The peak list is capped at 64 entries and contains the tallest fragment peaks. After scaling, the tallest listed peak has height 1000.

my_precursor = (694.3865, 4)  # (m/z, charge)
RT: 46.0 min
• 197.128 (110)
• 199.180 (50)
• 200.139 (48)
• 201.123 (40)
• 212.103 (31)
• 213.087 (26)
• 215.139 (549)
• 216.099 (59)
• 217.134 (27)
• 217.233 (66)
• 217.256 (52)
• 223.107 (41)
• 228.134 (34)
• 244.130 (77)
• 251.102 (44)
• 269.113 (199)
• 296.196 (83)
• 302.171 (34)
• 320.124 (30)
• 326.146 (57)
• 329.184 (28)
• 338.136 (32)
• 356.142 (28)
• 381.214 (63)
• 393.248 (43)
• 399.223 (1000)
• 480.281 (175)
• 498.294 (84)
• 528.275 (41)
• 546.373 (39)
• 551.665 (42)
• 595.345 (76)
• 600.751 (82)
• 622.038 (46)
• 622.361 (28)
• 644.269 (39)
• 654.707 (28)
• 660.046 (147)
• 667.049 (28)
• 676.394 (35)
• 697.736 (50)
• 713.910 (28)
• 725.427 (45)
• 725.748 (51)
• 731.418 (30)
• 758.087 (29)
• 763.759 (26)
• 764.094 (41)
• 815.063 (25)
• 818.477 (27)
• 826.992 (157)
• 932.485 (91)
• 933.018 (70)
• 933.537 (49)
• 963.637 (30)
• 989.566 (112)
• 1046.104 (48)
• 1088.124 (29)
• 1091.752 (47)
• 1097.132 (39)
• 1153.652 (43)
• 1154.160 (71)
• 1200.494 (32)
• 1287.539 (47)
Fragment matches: a2 = 199.180 | y2-H2O = 251.102 | y2 = 269.113 | internal-PNN = 326.146 | internal-NLT = 329.184 | y3-H2O = 338.136 | y3 = 356.142 | b9^2 = 546.373 | b14^3 = 551.665 | b16^3 = 622.038 | b17^3 = 660.046 | b18^3 = 697.736 | b19^3 = 731.418 | b14-NH3^2 = 818.477 | b14^2 = 826.992 | b8 = 963.637 | b17^2 = 989.566 | b18^2 = 1046.104 | b19-NH3^2 = 1088.124 | b9 = 1091.752 | b20^2 = 1153.652 | b20^2 isotope = 1154.160
Peptide candidates:
  LLKRPNIKKPFSTEPNNLTNLSSY - 0.90
Mods: none
Chemical formula: C125H204N34O37
Theoretical neutral mass: 2773.5127 Da
Mass error: +1.5 ppm
Bond coverage: 10 of 23
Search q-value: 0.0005
From protein: Large ribosomal subunit protein eL28 (HERILL_LOCUS5507, A0A7R8UKU0)
Organism: Hermetia illucens
Measured neutral mass: 2773.517 Da
Residues the ladder does not order: L1-K8, P10-E14, P15-N16, S23-Y24

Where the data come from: Organism of origin: Hermetia illucens. Sample details: material: whole larvae; time: fifth-instar larvae, 24 h after challenge; treatment: untreated control; extract: 8 M urea lysate, ultrafiltration filtrate (peptides). The analysis was done without digesting the sample with a protease. Mass spectrometer: Q Exactive HF-X. Fragmentation method: HCD.